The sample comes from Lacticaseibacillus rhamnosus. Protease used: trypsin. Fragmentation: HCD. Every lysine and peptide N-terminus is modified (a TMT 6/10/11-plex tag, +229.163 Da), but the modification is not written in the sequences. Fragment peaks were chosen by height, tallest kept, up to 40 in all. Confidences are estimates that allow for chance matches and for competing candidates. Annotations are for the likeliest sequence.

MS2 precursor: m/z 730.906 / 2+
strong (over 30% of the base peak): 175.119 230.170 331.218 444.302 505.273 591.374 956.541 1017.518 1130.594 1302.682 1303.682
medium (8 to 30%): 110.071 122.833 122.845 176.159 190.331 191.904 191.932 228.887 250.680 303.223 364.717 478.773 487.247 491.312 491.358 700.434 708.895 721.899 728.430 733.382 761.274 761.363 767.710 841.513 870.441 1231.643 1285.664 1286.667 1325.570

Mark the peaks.
175.12: y1 | 505.27: y4 | 733.38: y6 | 870.44: y7 | 1017.52: y8 | 1130.59: y9 | 331.22: b1 | 444.30: b2 | 591.37: b3 | 728.43: b4 | 841.51: b5 | 956.54: b6 | 478.77: b6++ | 303.22: a1 | 700.43: a4 | 721.90: p-H2O++ | 110.07: Imm-H | 230.17: cleaved tag

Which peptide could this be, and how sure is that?
TIFHLDTTQR
ID confidence: 99%

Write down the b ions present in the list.
b1, b2, b3, b4, b5 and b6.